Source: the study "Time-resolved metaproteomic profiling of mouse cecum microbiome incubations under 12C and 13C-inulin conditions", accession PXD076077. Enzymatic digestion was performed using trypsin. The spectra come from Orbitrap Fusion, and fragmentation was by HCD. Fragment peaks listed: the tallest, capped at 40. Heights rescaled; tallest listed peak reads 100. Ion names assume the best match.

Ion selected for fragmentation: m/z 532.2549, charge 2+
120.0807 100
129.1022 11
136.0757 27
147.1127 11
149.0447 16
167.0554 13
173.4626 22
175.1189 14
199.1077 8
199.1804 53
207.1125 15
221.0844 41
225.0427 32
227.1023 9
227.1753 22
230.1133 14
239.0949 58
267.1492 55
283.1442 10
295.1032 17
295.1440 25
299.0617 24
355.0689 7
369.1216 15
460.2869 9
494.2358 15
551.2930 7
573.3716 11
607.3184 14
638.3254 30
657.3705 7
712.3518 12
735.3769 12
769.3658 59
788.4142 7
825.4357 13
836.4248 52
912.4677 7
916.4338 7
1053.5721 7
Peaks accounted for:
- 175.12: y1 +R
- 551.29: y4 +FTQ
- 638.33: y5 +S
- 769.37: y6 +M
- 916.43: y7 +F
- 295.14: b2 +FF
- 267.15: a2
- 120.08: imm(F)
Rank 1: FFMSFTQR, probability 99%
Modified residues: none
Theoretical neutral mass: 1062.4957 Da
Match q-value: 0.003
Observed mass: 1062.495 Da
Order not shown by the fragments: F5-Q7
Probable second peptide in the scan: LITQLFGDR, 2+, precursor 531.80. Ions: b2 227.18, y4 494.24, y5 607.32, y6 735.38, y7 836.42